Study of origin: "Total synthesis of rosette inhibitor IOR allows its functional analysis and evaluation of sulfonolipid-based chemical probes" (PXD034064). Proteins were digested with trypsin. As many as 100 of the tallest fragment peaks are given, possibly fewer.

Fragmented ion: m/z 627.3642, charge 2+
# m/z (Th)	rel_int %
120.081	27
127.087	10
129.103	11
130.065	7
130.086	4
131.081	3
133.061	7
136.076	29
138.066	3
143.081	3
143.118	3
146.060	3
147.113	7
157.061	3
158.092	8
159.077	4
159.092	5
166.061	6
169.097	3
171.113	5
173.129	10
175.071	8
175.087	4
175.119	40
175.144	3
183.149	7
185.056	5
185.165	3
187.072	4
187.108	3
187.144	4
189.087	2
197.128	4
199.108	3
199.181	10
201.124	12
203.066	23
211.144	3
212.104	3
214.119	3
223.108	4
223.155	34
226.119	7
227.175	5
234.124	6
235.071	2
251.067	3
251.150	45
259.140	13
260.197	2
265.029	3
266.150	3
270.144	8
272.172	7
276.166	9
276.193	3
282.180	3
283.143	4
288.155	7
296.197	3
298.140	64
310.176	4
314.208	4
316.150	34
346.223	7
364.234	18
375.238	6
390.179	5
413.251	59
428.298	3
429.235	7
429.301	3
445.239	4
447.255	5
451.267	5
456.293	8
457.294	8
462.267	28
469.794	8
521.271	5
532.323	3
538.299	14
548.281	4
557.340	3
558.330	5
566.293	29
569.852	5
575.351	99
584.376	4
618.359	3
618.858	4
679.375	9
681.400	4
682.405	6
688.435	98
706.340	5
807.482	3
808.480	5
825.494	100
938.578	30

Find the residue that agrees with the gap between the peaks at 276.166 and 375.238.
The interval measures 99.072 and matches valine (V), residue mass 99.068.

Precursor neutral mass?
Mass (neutral) 1252.714 Da, computed as (m/z − 1.00728) × 2.

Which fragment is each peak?
y1 (175.12); y2 (276.17); y3 (375.24); y4 (462.27); y5 (575.35); y6 (688.44); y7 (825.49); y7^2+ (413.25); y8 (938.58); y8^2+ (469.79); y10^2+ (569.85); b2 (203.07); b3 (316.15); b4 (429.24); b5 (566.29); b6 (679.38); y1-17 (158.09); y2-17 (259.14); y4-17 (445.24); y5-18 (557.34); y5-17 (558.33); y7-18 (807.48); b2-18 (185.06); b3-18 (298.14); b5-18 (548.28); a2 (175.07); a3 (288.16); a5 (538.30); precursor-18^2+ (618.36); internal SV-18 (169.10); internal SL-28 (173.13); internal SV (187.11); internal LL-28 (199.18); internal SL (201.12); internal LH-28 (223.16); internal LL (227.18); internal LH (251.15); internal SLL-18 (296.20); internal SLL (314.21); internal LLH (364.23); internal SLLH (451.27); precursor-18^2+ isotope (618.86)

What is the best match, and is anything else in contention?
DSLLHILSVTR (99%)